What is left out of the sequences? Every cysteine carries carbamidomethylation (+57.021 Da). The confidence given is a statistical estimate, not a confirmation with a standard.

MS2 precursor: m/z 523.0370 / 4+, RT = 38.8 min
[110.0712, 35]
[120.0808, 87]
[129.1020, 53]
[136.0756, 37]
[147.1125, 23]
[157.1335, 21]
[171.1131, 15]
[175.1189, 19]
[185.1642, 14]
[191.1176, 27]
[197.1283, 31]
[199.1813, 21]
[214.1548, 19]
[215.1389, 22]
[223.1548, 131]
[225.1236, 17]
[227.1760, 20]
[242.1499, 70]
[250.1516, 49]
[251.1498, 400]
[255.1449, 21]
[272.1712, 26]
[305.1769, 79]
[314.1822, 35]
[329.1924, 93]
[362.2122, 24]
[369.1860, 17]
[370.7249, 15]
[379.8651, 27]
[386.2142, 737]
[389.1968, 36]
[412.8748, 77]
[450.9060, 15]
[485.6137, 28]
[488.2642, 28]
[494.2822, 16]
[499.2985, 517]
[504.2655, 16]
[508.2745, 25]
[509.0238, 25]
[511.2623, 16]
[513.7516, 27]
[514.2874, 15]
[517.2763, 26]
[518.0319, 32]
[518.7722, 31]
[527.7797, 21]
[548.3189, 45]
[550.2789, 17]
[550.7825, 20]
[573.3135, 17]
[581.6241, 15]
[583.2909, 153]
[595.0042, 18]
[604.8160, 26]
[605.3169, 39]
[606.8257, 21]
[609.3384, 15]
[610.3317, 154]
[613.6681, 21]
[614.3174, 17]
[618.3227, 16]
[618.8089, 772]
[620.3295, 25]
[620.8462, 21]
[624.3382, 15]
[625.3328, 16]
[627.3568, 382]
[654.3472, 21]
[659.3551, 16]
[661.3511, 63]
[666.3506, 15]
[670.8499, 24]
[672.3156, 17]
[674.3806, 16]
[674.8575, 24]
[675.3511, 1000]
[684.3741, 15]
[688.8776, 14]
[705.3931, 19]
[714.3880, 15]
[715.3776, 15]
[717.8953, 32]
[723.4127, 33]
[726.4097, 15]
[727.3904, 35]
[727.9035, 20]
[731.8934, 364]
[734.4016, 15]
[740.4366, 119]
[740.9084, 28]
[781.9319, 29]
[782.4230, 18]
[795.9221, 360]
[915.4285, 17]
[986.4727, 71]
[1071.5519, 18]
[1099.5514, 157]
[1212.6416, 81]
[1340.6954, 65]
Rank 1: HLPSGPERYQALLQLGGPR (prob. 99%)
Elemental formula: C93H149N29O26 | Theoretical neutral mass: 2088.1229 Da | Intensity explained: 75% | Cleavages seen: 10 of 18 | Order not shown by the fragments: H1-L2, P3-Q10
Matched peaks: {"y1": 175.1189, "y2": 272.1712, "y3": 329.1924, "y4": 386.2142, "y5": 499.2985, "y5++": 250.1516, "y6": 627.3568, "y6++": 314.1822, "y7": 740.4366, "y7++": 370.7249, "y17+++": 613.6681, "b2": 251.1498, "b10++": 583.2909, "b10+++": 389.1968, "b11++": 618.8089, "b11+++": 412.8748, "b12++": 675.3511, "b13++": 731.8934, "b13+++": 488.2642, "b14++": 795.9221, "y2-NH3": 255.1449, "y4-NH3": 369.1860, "y6-NH3": 610.3317, "y7-NH3": 723.4127, "y7-NH3++": 362.2122, "b12-H2O++": 666.3506, "a2": 223.1548, "internal LG": 171.1131, "internal LL-CO": 199.1813, "internal LQ-CO": 214.1548, "internal LL": 227.1760, "internal LQ": 242.1499, "immonium H": 110.0712, "immonium Y": 136.0756}

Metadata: The sample: run type: standard. Fragment ions were generated by HCD. The peptides are synthetic standards.